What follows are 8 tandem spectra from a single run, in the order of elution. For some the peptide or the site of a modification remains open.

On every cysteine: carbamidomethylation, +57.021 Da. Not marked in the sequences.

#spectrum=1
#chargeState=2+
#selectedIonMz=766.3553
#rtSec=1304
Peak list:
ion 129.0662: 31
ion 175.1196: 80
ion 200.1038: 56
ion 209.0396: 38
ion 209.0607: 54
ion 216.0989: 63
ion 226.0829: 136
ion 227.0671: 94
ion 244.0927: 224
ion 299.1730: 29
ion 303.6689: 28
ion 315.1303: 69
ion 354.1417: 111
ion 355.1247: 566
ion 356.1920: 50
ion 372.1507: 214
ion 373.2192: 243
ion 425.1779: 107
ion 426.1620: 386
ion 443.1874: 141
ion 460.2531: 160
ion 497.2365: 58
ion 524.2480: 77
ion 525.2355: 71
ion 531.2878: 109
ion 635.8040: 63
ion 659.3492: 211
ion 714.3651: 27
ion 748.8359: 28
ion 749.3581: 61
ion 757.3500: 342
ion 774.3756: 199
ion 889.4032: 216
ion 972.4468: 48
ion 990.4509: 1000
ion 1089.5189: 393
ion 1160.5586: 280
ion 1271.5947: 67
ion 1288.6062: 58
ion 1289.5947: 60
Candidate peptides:
#1 GDAQAAAATDEPATSR - 85%
Elemental formula: C60H98N20O27
Intensity explained: 55%
Bond coverage: 6 of 15
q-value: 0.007
Residues whose order the peaks leave open: G1-A3, A6-T9, D10-E11, P12-S15
Matched peaks: 175.12 y1 | 531.29 y5 | 1089.52 y11 | 1160.56 y12 | 1288.61 y13 | 244.09 b3 | 372.15 b4 | 443.19 b5 | 757.35 b9 | 1271.59 y13-NH3 | 635.80 y13-H2O++ | 226.08 b3-H2O | 354.14 b4-H2O | 355.12 b4-NH3 | 425.18 b5-H2O | 426.16 b5-NH3 | 216.10 a3 | 200.10 AQ internal | 315.13 DAQ internal

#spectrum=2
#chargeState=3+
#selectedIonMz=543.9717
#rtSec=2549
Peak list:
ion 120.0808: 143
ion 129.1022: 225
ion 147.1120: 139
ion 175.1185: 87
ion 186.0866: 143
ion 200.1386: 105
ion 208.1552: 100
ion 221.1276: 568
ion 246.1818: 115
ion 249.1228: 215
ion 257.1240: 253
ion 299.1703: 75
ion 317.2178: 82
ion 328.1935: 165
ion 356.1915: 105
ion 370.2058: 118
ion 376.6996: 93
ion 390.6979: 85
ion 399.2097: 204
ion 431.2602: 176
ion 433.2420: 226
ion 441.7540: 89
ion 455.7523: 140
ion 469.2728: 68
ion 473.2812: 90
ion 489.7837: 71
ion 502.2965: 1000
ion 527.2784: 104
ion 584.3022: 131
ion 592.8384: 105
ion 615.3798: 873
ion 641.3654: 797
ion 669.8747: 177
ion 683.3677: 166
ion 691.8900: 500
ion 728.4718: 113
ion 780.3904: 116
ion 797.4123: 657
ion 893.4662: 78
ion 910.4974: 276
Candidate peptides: unassigned

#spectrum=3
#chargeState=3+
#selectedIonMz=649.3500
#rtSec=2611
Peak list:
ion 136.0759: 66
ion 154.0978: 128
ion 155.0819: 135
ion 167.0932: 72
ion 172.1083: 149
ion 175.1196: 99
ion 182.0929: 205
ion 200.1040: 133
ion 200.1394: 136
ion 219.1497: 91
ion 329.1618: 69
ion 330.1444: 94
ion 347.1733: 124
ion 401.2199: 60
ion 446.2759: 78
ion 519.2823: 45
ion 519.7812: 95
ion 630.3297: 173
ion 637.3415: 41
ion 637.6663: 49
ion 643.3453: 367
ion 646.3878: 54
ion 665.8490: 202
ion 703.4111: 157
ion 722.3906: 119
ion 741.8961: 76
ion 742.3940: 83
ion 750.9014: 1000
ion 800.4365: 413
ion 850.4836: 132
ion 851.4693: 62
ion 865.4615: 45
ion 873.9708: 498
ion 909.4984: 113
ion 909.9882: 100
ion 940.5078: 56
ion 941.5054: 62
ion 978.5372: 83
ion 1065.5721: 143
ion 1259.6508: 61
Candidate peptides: no reliable match

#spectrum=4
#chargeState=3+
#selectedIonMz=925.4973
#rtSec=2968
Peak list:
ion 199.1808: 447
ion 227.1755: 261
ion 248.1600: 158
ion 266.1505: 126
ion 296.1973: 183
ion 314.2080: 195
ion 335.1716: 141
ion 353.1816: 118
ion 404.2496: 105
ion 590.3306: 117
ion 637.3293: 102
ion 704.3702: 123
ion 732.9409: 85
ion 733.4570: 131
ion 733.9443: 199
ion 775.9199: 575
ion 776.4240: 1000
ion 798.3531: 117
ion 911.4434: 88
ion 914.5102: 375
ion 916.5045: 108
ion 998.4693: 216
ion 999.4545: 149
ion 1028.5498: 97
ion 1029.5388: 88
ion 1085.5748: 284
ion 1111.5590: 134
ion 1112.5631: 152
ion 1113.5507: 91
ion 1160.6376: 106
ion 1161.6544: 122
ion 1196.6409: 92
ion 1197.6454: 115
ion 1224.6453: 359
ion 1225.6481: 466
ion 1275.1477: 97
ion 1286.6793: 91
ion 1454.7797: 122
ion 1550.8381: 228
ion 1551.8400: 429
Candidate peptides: no confident match

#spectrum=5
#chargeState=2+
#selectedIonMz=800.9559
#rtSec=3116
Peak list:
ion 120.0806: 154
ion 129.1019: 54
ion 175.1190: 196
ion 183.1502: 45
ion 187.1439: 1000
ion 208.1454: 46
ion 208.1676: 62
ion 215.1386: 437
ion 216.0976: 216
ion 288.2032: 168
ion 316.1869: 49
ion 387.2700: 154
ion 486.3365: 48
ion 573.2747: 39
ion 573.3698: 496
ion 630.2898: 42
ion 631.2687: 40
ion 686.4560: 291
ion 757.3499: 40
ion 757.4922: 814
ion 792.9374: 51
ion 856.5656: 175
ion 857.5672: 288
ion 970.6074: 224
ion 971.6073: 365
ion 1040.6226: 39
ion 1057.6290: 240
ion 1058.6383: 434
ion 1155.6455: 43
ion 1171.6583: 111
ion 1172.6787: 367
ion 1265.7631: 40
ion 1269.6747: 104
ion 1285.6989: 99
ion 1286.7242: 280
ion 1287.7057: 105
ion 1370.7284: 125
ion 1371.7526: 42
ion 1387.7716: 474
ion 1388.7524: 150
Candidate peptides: no peptide assigned

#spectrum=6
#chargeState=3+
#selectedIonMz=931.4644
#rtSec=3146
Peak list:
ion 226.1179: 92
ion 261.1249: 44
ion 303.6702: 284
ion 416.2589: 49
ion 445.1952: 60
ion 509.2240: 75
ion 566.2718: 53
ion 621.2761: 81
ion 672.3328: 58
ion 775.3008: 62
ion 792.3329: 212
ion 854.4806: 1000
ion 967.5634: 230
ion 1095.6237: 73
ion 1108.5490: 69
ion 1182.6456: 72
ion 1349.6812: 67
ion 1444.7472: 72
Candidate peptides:
#1 IM(+15.99)M(+15.99)NVGNPQLAFDFSQLPNAGVGLAR - 90%
Elemental formula: C122H194N34O37S2
Intensity explained: 77%
Bond coverage: 9 of 25
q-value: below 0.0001
Residues whose order the peaks leave open: I1-M2, M3-V5, G6-N7, P8-F12, D13-F14, P18-V22, G23-R26
Matched peaks: 416.26 y4 | 854.48 y9 | 967.56 y10 | 1095.62 y11 | 1182.65 y12 | 1444.75 y14 | 261.12 b2 | 621.28 b5 | 792.33 b7 | 775.30 b7-NH3 | 226.12 PQ internal | 672.33 PQLAFD internal

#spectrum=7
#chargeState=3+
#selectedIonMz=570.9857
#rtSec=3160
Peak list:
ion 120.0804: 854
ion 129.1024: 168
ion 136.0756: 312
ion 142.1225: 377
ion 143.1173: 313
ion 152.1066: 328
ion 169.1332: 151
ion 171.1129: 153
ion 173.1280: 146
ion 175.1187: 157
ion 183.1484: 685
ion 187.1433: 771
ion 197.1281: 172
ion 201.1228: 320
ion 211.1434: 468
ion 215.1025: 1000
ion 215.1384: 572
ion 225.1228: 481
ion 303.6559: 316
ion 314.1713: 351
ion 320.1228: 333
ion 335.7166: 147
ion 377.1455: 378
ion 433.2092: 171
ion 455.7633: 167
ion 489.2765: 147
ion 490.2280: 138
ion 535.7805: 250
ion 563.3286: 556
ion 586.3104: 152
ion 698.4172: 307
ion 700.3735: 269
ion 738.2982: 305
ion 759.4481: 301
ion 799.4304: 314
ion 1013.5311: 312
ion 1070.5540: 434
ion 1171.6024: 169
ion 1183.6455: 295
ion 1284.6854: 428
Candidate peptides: unassigned

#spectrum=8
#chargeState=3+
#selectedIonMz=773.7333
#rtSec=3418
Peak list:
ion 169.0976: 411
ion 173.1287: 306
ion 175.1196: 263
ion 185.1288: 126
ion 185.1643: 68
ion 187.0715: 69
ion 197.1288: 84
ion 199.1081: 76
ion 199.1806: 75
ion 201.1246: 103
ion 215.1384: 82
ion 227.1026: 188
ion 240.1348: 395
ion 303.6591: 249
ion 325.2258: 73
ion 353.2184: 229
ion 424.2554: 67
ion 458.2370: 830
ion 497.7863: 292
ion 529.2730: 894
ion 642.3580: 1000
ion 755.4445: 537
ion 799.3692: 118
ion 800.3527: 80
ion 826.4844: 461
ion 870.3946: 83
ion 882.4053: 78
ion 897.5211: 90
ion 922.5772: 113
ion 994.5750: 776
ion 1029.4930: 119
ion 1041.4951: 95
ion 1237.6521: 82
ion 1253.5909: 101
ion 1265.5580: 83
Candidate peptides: not identified

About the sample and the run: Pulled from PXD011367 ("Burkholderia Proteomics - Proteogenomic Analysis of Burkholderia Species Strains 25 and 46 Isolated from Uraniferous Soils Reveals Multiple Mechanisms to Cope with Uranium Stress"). The sample was sourced from Burkholderia sp. H5.7(2011). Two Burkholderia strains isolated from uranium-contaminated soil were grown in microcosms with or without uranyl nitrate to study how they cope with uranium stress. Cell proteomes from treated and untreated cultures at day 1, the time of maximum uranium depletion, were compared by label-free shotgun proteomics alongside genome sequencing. Experimental condition: strain: SRS-46; genome: SAMN08567954; material: cells; treatment: uranyl nitrate; dose: 1000 µM uranium; time: 1 day; medium: 4 M medium with 0.04% yeast extract. Enzymatic digestion was performed using trypsin. The peptides were measured on Q Exactive.